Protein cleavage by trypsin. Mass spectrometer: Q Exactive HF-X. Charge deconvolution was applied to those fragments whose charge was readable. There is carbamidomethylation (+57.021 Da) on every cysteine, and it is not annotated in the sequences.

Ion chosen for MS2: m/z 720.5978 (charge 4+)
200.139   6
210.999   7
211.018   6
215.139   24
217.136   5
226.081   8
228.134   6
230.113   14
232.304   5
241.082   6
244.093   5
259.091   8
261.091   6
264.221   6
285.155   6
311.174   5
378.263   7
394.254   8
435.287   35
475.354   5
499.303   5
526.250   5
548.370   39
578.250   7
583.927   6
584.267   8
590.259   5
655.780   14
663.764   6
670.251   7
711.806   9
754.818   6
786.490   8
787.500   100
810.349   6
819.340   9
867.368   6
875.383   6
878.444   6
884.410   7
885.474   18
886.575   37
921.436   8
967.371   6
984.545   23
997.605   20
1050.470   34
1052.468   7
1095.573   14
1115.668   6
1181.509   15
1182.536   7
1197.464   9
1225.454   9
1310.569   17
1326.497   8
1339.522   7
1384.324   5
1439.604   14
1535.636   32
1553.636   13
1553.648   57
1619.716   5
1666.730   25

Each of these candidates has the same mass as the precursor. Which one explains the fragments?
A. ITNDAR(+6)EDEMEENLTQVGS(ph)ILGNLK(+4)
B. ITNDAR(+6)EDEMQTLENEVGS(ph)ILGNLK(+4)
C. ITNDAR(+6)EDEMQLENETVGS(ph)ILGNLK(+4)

A - ITNDAR(+6)EDEMEENLTQVGS(ph)ILGNLK(+4).

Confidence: 99%
Peak annotations: 200.139 (int(NL-CO)) | 215.139 (b2) | 226.081 (int(EN-H2O)) | 228.134 (int(NL)) | 230.113 (int(TQ)) | 241.082 (int(EE-H2O)) | 244.093 (int(EN)) | 259.091 (int(EE)) | 261.091 (int(EM)) | 264.221 (y2) | 285.155 (int(QVG)) | 311.174 (b3-H2O) | 378.263 (y3) | 394.254 (y8-H3PO4++) | 435.287 (y4) | 548.370 (y5) | 655.780 (b11++) | 787.500 (y8-H3PO4) | 875.383 (b15-H2O++) | 885.474 (y8) | 886.575 (y9-H3PO4) | 921.436 (b8) | 984.545 (y9) | 1050.470 (b9) | 1095.573 (y10-NH3) | 1115.668 (y11-H3PO4) | 1181.509 (b10) | 1310.569 (b11) | 1439.604 (b12) | 1535.636 (b13-H2O) | 1553.648 (b13) | 1666.730 (b14)